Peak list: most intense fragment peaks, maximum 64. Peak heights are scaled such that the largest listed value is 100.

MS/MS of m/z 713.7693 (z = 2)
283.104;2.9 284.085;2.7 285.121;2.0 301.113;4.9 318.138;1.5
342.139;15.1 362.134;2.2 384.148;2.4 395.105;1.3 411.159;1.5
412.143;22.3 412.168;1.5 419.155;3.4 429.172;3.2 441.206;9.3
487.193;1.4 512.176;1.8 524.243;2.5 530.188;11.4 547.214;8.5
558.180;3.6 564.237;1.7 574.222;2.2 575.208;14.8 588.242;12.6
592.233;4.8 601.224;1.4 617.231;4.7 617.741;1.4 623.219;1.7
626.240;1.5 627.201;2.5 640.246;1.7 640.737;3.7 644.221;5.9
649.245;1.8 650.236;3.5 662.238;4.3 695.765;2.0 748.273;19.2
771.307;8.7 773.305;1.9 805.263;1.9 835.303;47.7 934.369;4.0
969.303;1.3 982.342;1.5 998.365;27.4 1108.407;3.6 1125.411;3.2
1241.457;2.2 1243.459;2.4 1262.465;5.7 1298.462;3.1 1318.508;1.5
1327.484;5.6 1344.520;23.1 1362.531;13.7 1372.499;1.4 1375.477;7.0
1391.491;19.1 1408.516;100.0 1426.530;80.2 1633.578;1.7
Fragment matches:
285.121	y2
342.139	y3
441.206	y4
588.242	y5
748.273	y6
835.303	y7
998.365	y8
1241.457	y10
1298.462	y11
301.113	b3
429.172	b4
592.233	b5
640.246	b11^2+
524.243	y5-64
771.307	y7-64
934.369	y8-64
1108.407	y9-18
640.737	y11-18^2+
283.104	b3-18
284.085	b3-17
411.159	b4-18
412.143	b4-17
574.222	b5-18
575.208	b5-17
662.238	b6-17
969.303	b8-17
564.237	a5
1426.530	precursor
395.105	int(SC[Carbamidomethyl]M[Oxidation])
Best match: QGDQYSC[Carbamidomethyl]M[Oxidation]VGHE
ID confidence: firm, 99%
Chemical formula: C56H83N17O23S2
Precursor mass error: -3.4 ppm
Share of listed intensity explained: 55%
Backbone bonds with an ion: 11 of 11
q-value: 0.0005
Termini: one end was not made by the enzyme

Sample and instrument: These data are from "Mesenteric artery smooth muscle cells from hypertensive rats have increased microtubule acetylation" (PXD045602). The biological source of the sample is Rattus norvegicus. Sample details: material: mesenteric artery; extract: anti-acetylated tubulin immunoprecipitation, trypsin and Glu-C digest. The protein sample was treated with trypsin for digestion. Which instrument? timsTOF Pro. Processing: isotope clusters collapsed and converted to charge 1; other peaks left as measured.